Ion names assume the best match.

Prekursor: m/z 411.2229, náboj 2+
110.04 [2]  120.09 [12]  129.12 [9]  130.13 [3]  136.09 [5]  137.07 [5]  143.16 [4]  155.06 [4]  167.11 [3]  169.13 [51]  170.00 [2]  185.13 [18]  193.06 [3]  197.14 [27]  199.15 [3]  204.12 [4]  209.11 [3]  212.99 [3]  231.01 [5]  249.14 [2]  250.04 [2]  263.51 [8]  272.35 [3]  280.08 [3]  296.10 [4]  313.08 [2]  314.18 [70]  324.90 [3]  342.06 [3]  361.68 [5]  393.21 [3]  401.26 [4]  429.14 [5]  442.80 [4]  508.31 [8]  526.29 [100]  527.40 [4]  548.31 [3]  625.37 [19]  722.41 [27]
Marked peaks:
m/z 167.11: y1-H2O
m/z 169.13: a2
m/z 185.13: y1
m/z 197.14: b2
m/z 263.51: y4^2+
m/z 314.18: y2
m/z 361.68: y6^2+
m/z 393.21: b4
m/z 429.14: y3
m/z 508.31: b5
m/z 526.29: y4
m/z 527.40: y4 isotope
m/z 625.37: y5
m/z 722.41: y6
Matches: {"VPVPDER[+10.0083]": "confident"}
Modified residues: a heavy SILAC label on R7
Chemical formula: C29[13C]6H58N6[15N]4O12
Explained intensity: 78%
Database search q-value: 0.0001
Species: Homo sapiens
Neutral mass: 820.431 Da
Order not fixed by the main ion series: none

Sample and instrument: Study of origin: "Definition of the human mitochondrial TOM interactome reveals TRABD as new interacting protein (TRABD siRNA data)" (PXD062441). In terms of species, the sample is from Homo sapiens. The study maps the human mitochondrial TOM complex interactome and identifies TRABD as a new interactor. In this dataset, HEK293 cells were treated with TRABD siRNA or non-targeting siRNA, SILAC labelled, and lysates were mixed to measure the effect of TRABD knockdown on the cellular proteome, in four biological replicates with a label switch. Experimental condition: strain: HEK293 Flp-In T-REx; material: whole cell lysate; medium: SILAC DMEM high glucose with 10% dialyzed FBS; time: 72 h after siRNA transfection; silac mix: TRABD siRNA versus non-targeting siRNA. Digestion of the proteins employed trypsin. The peptide ions were fragmented by HCD; the mass spectrometer was Orbitrap Ascend. Expect fragment mass errors of up to 0.5 m/z.